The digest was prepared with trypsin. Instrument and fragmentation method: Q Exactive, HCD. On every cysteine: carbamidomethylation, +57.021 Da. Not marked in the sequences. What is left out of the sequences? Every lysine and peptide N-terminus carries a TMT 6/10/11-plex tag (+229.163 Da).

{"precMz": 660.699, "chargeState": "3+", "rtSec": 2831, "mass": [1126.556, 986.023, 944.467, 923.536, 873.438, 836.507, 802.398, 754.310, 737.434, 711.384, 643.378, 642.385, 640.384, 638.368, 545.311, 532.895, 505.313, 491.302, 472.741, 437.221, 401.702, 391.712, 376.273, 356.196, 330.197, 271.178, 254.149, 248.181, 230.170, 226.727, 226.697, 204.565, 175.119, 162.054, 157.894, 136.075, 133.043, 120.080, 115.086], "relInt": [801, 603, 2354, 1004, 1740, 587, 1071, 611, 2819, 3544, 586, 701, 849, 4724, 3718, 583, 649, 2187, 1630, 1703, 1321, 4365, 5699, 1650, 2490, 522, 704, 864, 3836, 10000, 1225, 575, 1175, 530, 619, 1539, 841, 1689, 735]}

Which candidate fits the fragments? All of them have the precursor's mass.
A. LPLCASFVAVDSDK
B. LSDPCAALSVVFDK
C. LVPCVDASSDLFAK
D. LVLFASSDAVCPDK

The answer is B.

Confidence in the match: high
Matched peaks: immonium F (120.08), immonium C(cam) (133.04), tag ion (230.17), y1 (376.27), y2 (491.30), b3 (545.31), y3 (638.37), y4 (737.43), b5 (802.40), y5 (836.51), b6 (873.44), y6 (923.54), b7 (944.47), b9-H2O (1126.56)